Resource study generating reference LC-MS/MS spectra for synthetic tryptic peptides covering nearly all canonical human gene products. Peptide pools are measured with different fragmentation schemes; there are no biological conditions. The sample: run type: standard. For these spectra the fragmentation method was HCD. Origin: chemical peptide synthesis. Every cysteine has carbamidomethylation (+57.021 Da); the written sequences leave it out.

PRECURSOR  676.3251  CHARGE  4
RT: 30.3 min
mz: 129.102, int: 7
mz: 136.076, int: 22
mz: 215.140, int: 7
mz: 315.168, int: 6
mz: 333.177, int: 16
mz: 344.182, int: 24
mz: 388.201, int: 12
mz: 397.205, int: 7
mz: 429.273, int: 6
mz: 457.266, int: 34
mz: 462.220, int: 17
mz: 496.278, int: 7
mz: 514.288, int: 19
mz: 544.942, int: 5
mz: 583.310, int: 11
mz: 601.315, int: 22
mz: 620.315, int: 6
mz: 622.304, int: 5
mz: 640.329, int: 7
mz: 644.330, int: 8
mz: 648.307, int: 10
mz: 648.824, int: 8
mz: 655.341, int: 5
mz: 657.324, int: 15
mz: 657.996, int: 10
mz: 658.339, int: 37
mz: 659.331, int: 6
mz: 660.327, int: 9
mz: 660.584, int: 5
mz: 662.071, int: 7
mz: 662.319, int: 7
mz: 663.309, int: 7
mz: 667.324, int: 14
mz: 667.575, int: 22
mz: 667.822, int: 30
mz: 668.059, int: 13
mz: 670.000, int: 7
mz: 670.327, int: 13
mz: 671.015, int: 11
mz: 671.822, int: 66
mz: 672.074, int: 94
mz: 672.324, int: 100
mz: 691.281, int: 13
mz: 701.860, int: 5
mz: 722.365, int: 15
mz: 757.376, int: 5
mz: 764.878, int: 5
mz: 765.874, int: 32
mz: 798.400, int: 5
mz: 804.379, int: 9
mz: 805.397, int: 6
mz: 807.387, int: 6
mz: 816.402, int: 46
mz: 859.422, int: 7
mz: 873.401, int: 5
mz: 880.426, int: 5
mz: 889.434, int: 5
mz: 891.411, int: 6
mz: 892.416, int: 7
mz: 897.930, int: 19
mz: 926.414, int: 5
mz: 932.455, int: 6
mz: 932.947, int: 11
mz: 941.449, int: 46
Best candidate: QCGKAYISYTSFQYHQLNHTGAK
Confidence: 0.90
Modified residues: only the fixed ones
Elemental formula: C120H176N34O36S
Monoisotopic mass: 2701.2707 Da
Precursor error: +0.2 ppm
Bond coverage: 7 of 22
Peak identities: 129.10 -> y1-H2O; 136.08 -> immonium Y; 648.82 -> y11++; 671.82 -> p-H2O++++; 672.07 -> p-NH3++++; 672.32 -> p-NH3++++ isotope; 691.28 -> b6-NH3; 722.37 -> y12++; 757.38 -> y13-NH3++; 765.87 -> y13++; 804.38 -> b7-NH3; 805.40 -> y21+++; 807.39 -> y14-H2O++; 816.40 -> y14++; 891.41 -> b8-NH3; 897.93 -> y15++; 932.46 -> y16-H2O++; 932.95 -> y16-NH3++; 941.45 -> y16++